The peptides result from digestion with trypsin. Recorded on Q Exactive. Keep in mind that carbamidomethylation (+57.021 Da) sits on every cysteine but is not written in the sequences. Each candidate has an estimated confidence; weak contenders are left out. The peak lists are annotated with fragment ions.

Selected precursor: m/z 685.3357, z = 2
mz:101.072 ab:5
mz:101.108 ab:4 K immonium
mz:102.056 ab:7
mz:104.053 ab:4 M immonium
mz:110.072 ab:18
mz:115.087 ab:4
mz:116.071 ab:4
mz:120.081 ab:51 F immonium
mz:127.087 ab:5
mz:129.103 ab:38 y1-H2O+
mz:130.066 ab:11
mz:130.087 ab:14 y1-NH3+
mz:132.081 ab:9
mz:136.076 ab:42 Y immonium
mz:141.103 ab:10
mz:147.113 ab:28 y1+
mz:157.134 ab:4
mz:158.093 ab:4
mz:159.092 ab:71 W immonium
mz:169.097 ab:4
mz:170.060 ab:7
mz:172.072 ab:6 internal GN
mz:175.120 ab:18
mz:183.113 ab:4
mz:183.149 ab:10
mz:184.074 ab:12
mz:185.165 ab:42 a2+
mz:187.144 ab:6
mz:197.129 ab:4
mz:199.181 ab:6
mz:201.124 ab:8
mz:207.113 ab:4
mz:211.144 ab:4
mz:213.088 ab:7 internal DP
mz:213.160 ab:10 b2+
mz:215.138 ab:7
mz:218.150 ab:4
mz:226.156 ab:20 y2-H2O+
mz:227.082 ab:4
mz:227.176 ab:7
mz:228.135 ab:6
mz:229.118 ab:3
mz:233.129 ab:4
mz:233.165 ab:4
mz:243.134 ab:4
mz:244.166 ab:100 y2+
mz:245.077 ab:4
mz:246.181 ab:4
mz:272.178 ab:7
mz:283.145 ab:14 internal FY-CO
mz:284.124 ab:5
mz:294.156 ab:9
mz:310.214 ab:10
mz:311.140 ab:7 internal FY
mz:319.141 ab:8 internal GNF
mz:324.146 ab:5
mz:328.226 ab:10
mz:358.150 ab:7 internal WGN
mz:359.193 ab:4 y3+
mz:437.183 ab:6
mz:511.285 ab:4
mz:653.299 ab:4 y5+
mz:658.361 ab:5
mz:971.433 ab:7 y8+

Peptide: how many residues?
11 residues in total.

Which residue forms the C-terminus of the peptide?
Residue: lysine (K).

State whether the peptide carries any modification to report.
No, none.

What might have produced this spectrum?
- VLWGNFYMDPK	99%

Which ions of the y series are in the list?
y1, y2, y3, y5 and y8.

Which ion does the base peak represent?
The peak at m/z 244.166 belongs to y2+, i.e. the last 2 residues (PK), charge 1+.

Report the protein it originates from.
Ribosome assembly protein 1 (NCU06278, U9W4P8), residues 283 to 293.

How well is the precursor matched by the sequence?
Expected m/z 685.3341; deviation +2.3 ppm.